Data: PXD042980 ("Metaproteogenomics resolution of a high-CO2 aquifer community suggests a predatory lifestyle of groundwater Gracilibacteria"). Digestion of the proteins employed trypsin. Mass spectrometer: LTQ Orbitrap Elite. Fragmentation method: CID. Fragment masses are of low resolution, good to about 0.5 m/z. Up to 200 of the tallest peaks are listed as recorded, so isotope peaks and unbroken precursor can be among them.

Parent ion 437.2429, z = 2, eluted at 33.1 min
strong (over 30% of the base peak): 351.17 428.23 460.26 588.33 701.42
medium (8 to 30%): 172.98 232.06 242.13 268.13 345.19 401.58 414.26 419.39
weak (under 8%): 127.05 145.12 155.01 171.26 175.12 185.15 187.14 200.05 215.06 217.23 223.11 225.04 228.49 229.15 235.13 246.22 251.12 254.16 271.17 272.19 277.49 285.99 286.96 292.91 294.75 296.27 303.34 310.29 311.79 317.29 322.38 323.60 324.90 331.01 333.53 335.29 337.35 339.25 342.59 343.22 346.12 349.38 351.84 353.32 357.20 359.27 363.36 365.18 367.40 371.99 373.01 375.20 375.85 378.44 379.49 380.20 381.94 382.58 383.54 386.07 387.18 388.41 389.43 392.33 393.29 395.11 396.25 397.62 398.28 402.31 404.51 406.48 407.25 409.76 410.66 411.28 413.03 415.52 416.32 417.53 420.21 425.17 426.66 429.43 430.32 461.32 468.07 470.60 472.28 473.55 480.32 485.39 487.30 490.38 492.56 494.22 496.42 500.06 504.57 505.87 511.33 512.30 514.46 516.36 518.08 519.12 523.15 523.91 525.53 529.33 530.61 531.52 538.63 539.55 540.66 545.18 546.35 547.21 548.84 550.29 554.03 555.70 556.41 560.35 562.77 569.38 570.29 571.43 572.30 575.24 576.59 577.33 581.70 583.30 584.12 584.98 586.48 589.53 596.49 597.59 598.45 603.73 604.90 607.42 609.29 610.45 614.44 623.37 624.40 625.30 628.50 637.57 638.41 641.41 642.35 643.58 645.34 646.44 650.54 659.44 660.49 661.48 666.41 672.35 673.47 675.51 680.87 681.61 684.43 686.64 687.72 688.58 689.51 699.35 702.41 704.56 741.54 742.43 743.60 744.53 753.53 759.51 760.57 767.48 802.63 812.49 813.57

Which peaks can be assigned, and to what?
a2+ 145.12
b2+ 172.98
y2-NH3+ 215.06
y2+ 232.06
b3-H2O+ 268.13
y3+ 345.19
y6++ 351.17
y7++ 401.58
b4+ 414.26
precursor-H2O++ 428.23
y4+ 460.26
y4+ 13C 461.32
b5-NH3+ 512.30
b5+ 529.33
y5+ 588.33
y5+ 13C 589.53
b6+ 642.35
y6+ 701.42
y6+ 13C 702.41

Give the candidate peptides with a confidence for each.
ATLQDLGR - secure

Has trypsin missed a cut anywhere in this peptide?
No missed sites.